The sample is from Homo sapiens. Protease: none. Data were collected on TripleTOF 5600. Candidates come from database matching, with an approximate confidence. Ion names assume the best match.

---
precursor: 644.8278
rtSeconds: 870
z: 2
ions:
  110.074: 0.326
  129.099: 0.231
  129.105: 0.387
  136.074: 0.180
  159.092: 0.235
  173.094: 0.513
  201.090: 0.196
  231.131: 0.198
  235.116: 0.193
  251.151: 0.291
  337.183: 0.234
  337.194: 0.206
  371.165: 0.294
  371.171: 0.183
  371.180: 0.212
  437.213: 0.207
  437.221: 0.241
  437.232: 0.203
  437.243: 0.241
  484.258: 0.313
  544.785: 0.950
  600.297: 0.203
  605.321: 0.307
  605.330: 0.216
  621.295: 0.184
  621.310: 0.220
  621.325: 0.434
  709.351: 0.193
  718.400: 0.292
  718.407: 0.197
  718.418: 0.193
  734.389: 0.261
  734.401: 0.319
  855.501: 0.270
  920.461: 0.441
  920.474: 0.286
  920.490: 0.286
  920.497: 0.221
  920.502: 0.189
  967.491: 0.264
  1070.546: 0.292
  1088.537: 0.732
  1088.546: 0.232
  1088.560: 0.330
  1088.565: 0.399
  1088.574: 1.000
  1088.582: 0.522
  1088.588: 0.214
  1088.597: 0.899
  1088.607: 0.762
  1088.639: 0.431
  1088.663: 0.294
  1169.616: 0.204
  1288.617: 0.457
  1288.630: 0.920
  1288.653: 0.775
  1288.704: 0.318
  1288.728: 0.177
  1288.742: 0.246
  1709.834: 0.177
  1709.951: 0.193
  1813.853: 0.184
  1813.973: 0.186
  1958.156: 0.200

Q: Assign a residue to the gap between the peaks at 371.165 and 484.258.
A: The residue matching the gap of 113.093 is leucine or isoleucine (L/I), residue mass 113.084.

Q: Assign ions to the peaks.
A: 371.165 [y4], 484.258 [y5], 621.310 [y6], 734.389 [y7], 920.474 [y8], 1088.565 [y10], 544.785 [y10^2+], 201.090 [b2], 1169.616 [b11], 1070.546 [y10-18], 600.297 [y11-18^2+], 173.094 [a2], 1288.653 [prec], 437.232 [internal-WLH], 605.321 [internal-PAWLH], 718.407 [internal-PAWLHI], 110.074 [immonium H], 159.092 [immonium W]

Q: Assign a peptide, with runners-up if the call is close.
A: AEPAWLHIHGGT
Confidence in the match: 99%

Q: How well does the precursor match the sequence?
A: The computed m/z is 644.8253; the error is therefore +3.9 ppm.

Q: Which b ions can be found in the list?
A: b2 and b11.